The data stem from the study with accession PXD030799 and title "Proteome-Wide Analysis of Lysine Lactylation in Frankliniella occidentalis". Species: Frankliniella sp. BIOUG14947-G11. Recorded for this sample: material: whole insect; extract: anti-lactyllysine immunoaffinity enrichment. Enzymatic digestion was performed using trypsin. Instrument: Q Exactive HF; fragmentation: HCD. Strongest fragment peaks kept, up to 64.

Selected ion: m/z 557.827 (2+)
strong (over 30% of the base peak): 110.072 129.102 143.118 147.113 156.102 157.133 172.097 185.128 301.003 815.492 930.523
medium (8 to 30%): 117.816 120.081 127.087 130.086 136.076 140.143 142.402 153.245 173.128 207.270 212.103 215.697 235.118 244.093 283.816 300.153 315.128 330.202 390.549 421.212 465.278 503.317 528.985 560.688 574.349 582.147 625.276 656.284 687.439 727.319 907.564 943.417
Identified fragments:
- 147.113: y1 +K
- 574.349: y4 +K(+72.02)QV
- 687.439: y5 +L
- 815.492: y7 +GA
- 930.523: y8 +D
- 185.128: b2 +AL
- 300.153: b3 +D
- 129.102: y1-18
- 130.086: y1-17
- 157.133: a2
- 244.093: internal-DGA
Suggested sequence: ALDGALK(+72.02)QVK
P(correct): 90%
Also possible: none close
Mods: lactylation on K7
Share of listed intensity explained: 38%
Cleavages seen: 5 of 9
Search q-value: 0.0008
Order not fixed by the main ion series: A1-L2, G4-A5, K7-V9